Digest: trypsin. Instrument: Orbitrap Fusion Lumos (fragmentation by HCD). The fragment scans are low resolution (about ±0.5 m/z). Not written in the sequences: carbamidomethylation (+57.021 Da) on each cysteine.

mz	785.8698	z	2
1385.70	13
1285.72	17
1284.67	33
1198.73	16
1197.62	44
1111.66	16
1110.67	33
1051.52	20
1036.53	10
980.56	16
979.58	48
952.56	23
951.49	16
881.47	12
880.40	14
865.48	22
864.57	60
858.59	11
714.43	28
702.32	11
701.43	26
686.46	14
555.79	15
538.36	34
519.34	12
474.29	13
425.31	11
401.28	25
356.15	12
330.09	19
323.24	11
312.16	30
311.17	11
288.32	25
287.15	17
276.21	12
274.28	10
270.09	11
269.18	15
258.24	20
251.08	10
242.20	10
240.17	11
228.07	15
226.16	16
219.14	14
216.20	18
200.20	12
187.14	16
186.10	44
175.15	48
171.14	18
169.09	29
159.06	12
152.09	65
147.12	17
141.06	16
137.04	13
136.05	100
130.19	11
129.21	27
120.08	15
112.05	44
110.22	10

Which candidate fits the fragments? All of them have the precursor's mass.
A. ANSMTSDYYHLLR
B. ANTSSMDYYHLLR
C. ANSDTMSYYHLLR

B
Matched b and y ion counts: 9 for A, 14 for B and 9 for C.

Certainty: 99%
Assignments:
175.15	y1
288.32	y2
401.28	y3
538.36	y4
701.43	y5
864.57	y6
979.58	y7
1110.67	y8
555.79	y8²⁺
1197.62	y9
1284.67	y10
1385.70	y11
186.10	b2
287.15	b3
169.09	b2-NH3
269.18	b3-H2O
356.15	b4-H2O
110.22	immonium H
136.05	immonium Y
702.32	y5+i
865.48	y6+i
980.56	y7+i
1111.66	y8+i
1198.73	y9+i
1285.72	y10+i